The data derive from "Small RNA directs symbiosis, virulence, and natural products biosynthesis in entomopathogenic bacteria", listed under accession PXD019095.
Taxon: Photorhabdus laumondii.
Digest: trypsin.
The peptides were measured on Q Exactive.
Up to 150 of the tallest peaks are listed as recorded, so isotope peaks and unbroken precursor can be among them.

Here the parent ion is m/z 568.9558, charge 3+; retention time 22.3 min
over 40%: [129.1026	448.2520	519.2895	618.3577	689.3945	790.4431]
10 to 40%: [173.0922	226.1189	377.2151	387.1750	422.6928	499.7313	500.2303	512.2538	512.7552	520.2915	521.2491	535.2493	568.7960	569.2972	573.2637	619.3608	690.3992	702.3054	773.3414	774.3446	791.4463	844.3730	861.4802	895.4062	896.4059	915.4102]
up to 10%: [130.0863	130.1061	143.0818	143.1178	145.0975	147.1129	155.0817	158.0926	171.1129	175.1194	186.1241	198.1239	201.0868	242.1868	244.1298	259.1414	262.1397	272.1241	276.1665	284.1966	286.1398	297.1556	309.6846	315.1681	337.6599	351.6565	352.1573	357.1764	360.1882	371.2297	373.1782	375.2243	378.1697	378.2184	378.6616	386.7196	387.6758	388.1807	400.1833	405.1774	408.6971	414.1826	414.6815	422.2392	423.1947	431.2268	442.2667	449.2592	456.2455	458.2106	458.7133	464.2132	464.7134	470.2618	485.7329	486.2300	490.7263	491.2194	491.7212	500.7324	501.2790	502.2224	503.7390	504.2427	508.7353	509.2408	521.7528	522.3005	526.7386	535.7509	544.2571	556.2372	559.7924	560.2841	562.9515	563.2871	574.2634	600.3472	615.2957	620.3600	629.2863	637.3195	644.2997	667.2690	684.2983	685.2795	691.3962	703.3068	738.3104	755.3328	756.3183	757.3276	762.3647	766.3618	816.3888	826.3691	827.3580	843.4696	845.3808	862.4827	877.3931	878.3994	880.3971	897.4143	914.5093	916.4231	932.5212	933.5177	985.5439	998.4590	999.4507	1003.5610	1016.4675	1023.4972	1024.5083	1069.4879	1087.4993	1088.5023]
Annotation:
* 143.08 = int AA
* 143.12 = int AV-CO
* 145.10 = int AT-CO
* 155.08 = int AT-H2O
* 158.09 = y1-NH3+
* 171.11 = int AV
* 173.09 = int AT
* 175.12 = y1+
* 186.12 = int GK
* 201.09 = int AE
* 244.13 = int KD
* 259.14 = y2-NH3+
* 272.12 = int AEA
* 276.17 = y2+
* 309.68 = y6++
* 315.17 = int AAAT
* 351.66 = b7++
* 352.16 = b7++ isotope
* 360.19 = y3-NH3+
* 377.22 = y3+
* 378.17 = b8-H2O++
* 378.22 = y3+ isotope
* 378.66 = b8-NH3++
* 386.72 = y8-H2O++
* 387.18 = b8++
* 387.68 = b8++ isotope
* 388.18 = b8++ 2nd isotope
* 414.18 = b9-NH3++
* 414.68 = b9-NH3++ isotope
* 422.24 = y9-H2O++
* 422.69 = b9++
* 423.19 = b9++ isotope
* 448.25 = y4+
* 449.26 = y4+ isotope
* 458.21 = b10++
* 458.71 = b10++ isotope
* 499.73 = b11-H2O++
* 500.23 = b11-H2O++ isotope
* 500.73 = b11-H2O++ 2nd isotope
* 501.28 = y5-H2O+
* 502.22 = b5+
* 508.74 = b11++
* 509.24 = b11++ isotope
* 519.29 = y5+
* 520.29 = y5+ isotope
* 535.25 = b12-H2O++
* 535.75 = b12-H2O++ isotope
* 544.26 = b12++
* 556.24 = b6-NH3+
* 562.95 = parent-H2O+++
* 563.29 = parent-H2O+++ isotope
* 573.26 = b6+
* 574.26 = b6+ isotope
* 600.35 = y6-H2O+
* 618.36 = y6+
* 619.36 = y6+ isotope
* 620.36 = y6+ 2nd isotope
* 684.30 = b7-H2O+
* 685.28 = b7-NH3+
* 689.39 = y7+
* 690.40 = y7+ isotope
* 691.40 = y7+ 2nd isotope
* 702.31 = b7+
* 703.31 = b7+ isotope
* 755.33 = b8-H2O+
* 756.32 = b8-NH3+
* 757.33 = b8-NH3+ isotope
* 773.34 = b8+
* 774.34 = b8+ isotope
* 790.44 = y8+
* 791.45 = y8+ isotope
* 816.39 = a9+
* 826.37 = b9-H2O+
* 827.36 = b9-NH3+
* 843.47 = y9-H2O+
* 844.37 = b9+
* 845.38 = b9+ isotope
* 861.48 = y9+
* 862.48 = y9+ isotope
* 914.51 = y10-H2O+
* 915.41 = b10+
* 916.42 = b10+ isotope
* 932.52 = y10+
* 933.52 = y10+ isotope
* 985.54 = y11-H2O+
* 998.46 = b11-H2O+
* 999.45 = b11-H2O+ isotope
* 1003.56 = y11+
* 1016.47 = b11+
* 1069.49 = b12-H2O+
* 1087.50 = b12+
* 1088.50 = b12+ isotope
Match: SGKDNAEAAATAVAATTR 99%
Modified residues: none
Theoretical neutral mass: 1703.8438 Da
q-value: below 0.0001
From protein: Killer protein of pyocin s3 (GPY51_13220, A0A6L9JLV3)
Location: 206-223
Protein's organism: Photorhabdus laumondii
Observed mass: 1703.846 Da
Residues whose order the peaks leave open: S1-N5